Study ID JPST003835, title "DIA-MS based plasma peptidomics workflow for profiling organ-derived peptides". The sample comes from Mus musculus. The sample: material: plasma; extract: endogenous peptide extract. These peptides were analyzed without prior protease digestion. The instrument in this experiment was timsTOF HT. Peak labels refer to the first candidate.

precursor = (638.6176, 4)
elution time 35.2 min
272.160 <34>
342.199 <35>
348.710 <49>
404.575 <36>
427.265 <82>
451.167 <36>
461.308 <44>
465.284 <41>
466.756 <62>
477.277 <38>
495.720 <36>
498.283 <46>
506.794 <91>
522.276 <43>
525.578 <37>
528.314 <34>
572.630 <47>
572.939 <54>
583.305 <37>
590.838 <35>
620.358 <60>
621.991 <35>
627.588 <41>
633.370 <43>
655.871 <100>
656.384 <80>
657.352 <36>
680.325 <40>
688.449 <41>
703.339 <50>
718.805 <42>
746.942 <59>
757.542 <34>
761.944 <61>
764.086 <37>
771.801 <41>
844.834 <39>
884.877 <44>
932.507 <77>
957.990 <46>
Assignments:
y4+	461.308
y8+	932.507
y8++	466.756
b9++	506.794
b11++	620.358
b12++	655.871
b9-NH3++	498.283
internal KNLA	427.265
Proposed sequence: SAKIDQLQKNLAPLVEDVQSKVK
Estimated confidence: 60%